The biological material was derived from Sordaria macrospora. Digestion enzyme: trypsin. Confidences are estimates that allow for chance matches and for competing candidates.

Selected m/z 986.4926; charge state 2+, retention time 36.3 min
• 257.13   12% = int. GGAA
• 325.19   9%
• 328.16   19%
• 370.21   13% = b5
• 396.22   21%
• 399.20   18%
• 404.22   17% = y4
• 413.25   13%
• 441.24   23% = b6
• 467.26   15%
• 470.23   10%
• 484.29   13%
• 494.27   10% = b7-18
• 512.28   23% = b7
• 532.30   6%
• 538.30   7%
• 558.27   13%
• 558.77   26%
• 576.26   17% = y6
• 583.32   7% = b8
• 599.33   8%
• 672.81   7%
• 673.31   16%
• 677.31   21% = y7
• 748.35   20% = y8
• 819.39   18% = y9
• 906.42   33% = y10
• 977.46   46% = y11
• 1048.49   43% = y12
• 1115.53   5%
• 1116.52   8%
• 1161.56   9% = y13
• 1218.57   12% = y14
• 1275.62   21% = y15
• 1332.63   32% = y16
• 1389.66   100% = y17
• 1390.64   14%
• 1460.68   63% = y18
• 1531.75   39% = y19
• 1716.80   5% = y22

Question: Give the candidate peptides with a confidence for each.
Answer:
  AALGGAAAGGGGLAASAATGDGAEK (confidence 0.99)